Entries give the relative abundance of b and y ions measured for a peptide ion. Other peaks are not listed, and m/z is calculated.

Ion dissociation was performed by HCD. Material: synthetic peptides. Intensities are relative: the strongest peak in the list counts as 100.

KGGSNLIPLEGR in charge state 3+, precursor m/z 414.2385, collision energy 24
232.140=4 [y2],
279.156=1 [b6 2+],
286.164=23 [y5 2+],
361.183=4 [y3],
444.220=11 [b5],
474.267=5 [y4],
557.304=69 [b6],
571.320=100 [y5],
670.388=8 [b7]

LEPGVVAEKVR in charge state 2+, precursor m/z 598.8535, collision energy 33
175.119=4 [y1],
243.134=10 [b2],
274.187=2 [y2],
351.219=2 [y6 2+],
400.753=3 [y7 2+],
402.282=5 [y3],
429.264=7 [y8 2+],
477.790=100 [y9 2+],
531.325=8 [y4],
602.362=29 [y5],
701.430=36 [y6],
800.499=9 [y7],
857.520=22 [y8],
954.573=42 [y9]

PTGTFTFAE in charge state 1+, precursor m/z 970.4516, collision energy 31
199.108=35 [b2],
256.129=45 [b3],
357.177=100 [b4],
504.245=57 [b5],
605.293=34 [b6]

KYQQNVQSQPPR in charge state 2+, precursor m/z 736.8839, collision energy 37
175.119=20 [y1],
272.172=13 [y2],
292.166=14 [b2],
369.224=100 [y3],
420.224=14 [b3],
497.283=14 [y4],
548.283=4 [b4],
584.315=42 [y5],
591.305=1 [y10 2+],
662.326=4 [b5],
712.374=66 [y6],
761.394=6 [b6],
811.442=41 [y7],
889.453=2 [b7],
925.485=70 [y8],
976.485=3 [b8],
1053.544=66 [y9],
1104.543=5 [b9],
1181.602=56 [y10],
1344.666=42 [y11]

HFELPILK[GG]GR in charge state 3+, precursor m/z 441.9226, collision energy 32
175.119=5 [y1],
232.140=14 [y2],
285.135=18 [b2],
294.185=4 [y4 2+],
312.661=4 [b5 2+],
399.253=2 [y6 2+],
414.177=26 [b3],
474.278=46 [y3],
527.261=100 [b4],
587.362=86 [y4],
624.314=5 [b5],
700.446=14 [y5],
737.398=11 [b6],
797.499=4 [y6]

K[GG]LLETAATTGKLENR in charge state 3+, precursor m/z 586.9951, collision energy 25
175.119=2 [y1],
289.162=6 [y2],
356.229=18 [b2],
358.706=2 [y6 2+],
409.230=4 [y7 2+],
418.204=2 [y3],
459.754=5 [y8 2+],
469.313=11 [b3],
495.272=3 [y9 2+],
530.791=3 [y10 2+],
531.289=9 [y4],
581.315=36 [y11 2+],
598.356=2 [b4],
645.836=32 [y12 2+],
659.383=1 [y5],
671.390=2 [b12 2+],
699.404=1 [b5],
702.378=100 [y13 2+],
716.405=10 [y6],
735.912=6 [b13 2+],
758.920=22 [y14 2+],
770.441=4 [b6],
817.453=6 [y7],
841.478=5 [b7],
918.500=5 [y8],
942.525=2 [b8],
989.537=3 [y9],
1100.595=1 [b10]

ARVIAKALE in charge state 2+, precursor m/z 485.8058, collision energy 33
148.060=30 [y1],
228.146=8 [b2],
261.145=51 [y2],
320.219=6 [b6 2+],
327.214=5 [b3],
332.182=3 [y3],
355.737=80 [b7 2+],
412.279=52 [b8 2+],
440.298=19 [b4],
460.277=5 [y4],
511.335=55 [b5],
531.314=5 [y5],
639.430=100 [b6],
644.398=2 [y6],
710.467=73 [b7],
743.466=3 [y7],
823.551=6 [b8]

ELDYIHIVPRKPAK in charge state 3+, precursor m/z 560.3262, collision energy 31
147.113=9 [y1],
243.134=9 [b2],
315.203=5 [y3],
348.729=6 [y6 2+],
358.161=4 [b3],
398.264=10 [y7 2+],
454.806=12 [y8 2+],
521.224=2 [b4],
523.335=100 [y9 2+],
579.877=36 [y10 2+],
661.409=25 [y11 2+],
696.452=31 [y6],
718.922=69 [y12 2+],
766.933=14 [b13 2+],
775.464=7 [y13 2+],
795.520=27 [y7],
908.604=19 [y8],
1045.663=5 [y9]

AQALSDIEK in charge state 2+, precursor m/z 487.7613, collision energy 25
147.113=2 [y1],
200.103=50 [b2],
271.140=15 [b3],
276.155=2 [y2],
384.224=2 [b4],
389.239=2 [y3],
452.243=4 [y8 2+],
504.266=2 [y4],
591.298=15 [y5],
704.383=23 [y6],
775.420=100 [y7]

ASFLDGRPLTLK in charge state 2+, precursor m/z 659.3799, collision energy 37
147.113=70 [y1],
159.076=23 [b2],
260.197=30 [y2],
306.145=22 [b3],
361.245=17 [y3],
392.756=14 [y7 2+],
419.229=3 [b4],
450.269=3 [y8 2+],
474.329=2 [y4],
506.811=10 [y9 2+],
534.256=2 [b5],
571.381=21 [y5],
580.345=17 [y10 2+],
623.861=12 [y11 2+],
727.482=3 [y6],
747.378=15 [b7],
784.504=95 [y7],
844.431=2 [b8],
899.531=100 [y8],
957.515=6 [b9],
1012.615=61 [y9],
1058.563=15 [b10],
1159.683=17 [y10],
1171.647=5 [b11],
1246.715=4 [y11]

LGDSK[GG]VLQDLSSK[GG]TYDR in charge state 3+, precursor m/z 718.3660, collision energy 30
171.113=13 [b2],
175.119=22 [y1],
286.140=12 [b3],
290.146=9 [y2],
373.172=6 [b4],
398.701=8 [y5 2+],
414.235=2 [b7 2+],
442.217=14 [y6 2+],
453.209=19 [y3],
478.264=1 [b8 2+],
485.733=18 [y7 2+],
535.777=13 [b9 2+],
542.275=14 [y8 2+],
554.257=49 [y4],
592.320=2 [b10 2+],
599.789=7 [y9 2+],
615.310=13 [b5],
635.836=3 [b11 2+],
663.818=10 [y10 2+],
714.378=39 [b6],
720.360=14 [y11 2+],
769.894=7 [y12 2+],
796.395=26 [y5],
800.420=2 [b13 2+],
827.462=23 [b7],
883.427=51 [y6],
890.963=8 [y13 2+],
934.479=9 [y14 2+],
955.521=7 [b8],
970.459=100 [y7],
991.993=5 [y15 2+],
1020.503=15 [y16 2+],
1070.548=22 [b9],
1083.543=18 [y8],
1183.632=4 [b10],
1198.570=27 [y9],
1270.664=2 [b11],
1326.628=10 [y10],
1439.713=8 [y11],
1538.781=2 [y12]

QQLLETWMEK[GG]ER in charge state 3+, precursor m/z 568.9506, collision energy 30
175.119=11 [y1],
257.124=9 [b2],
273.653=2 [y3 2+],
304.162=14 [y2],
338.175=2 [y4 2+],
370.208=6 [b3],
403.695=15 [y5 2+],
483.293=4 [b4],
496.735=11 [y6 2+],
546.299=40 [y3],
611.780=7 [y8 2+],
612.335=6 [b5],
668.322=8 [y9 2+],
675.342=100 [y4],
713.383=13 [b6],
724.864=2 [y10 2+],
806.383=99 [y5],
899.462=3 [b7],
992.462=22 [y6],
1093.510=9 [y7],
1222.552=5 [y8],
1335.636=1 [y9]